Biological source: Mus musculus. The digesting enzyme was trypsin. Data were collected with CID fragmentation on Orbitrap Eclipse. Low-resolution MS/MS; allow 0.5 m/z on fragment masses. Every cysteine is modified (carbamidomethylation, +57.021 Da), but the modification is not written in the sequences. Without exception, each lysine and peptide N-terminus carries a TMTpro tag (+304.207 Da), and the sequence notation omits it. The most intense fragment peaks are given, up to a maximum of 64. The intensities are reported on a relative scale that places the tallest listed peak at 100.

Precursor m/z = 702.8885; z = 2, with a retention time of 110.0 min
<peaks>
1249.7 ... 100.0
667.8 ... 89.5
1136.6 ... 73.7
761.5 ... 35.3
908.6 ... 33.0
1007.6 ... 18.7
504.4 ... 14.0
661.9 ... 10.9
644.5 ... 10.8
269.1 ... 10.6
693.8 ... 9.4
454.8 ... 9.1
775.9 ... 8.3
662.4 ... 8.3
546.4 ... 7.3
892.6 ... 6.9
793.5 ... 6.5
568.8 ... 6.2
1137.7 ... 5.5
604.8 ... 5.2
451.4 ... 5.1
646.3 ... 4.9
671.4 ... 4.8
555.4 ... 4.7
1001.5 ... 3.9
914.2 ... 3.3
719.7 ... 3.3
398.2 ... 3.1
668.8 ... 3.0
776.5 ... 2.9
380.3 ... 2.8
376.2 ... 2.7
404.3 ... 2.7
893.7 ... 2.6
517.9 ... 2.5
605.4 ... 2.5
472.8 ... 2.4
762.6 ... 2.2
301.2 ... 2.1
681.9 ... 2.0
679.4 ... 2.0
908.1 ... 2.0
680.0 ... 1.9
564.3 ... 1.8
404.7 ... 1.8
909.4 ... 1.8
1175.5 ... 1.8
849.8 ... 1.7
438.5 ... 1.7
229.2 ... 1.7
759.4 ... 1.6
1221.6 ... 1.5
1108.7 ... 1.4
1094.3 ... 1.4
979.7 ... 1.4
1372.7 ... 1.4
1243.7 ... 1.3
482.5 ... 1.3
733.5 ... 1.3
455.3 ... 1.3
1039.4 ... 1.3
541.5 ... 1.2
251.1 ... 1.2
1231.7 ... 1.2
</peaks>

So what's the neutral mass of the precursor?
That works out to 1403.762 Da: (m/z − 1.00728) × 2.

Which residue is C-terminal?
Histidine [H].

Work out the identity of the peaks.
[(269.1, "y2 +IH"), (398.2, "y3 +E"), (644.5, "y5 +FV"), (1001.5, "y8 +LED"), (404.3, "b1 +V"), (646.3, "b3 +LE"), (761.5, "b4 +D"), (908.6, "b5 +F"), (1007.6, "b6 +V"), (1136.6, "b7 +E"), (1249.7, "b8 +I"), (1231.7, "b8-H2O"), (376.2, "a1"), (693.8, "parent-H2O++"), (762.6, "b4 isotope"), (909.4, "b5 isotope"), (1137.7, "b7 isotope")]

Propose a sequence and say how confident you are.
* VLEDFVEIH | confident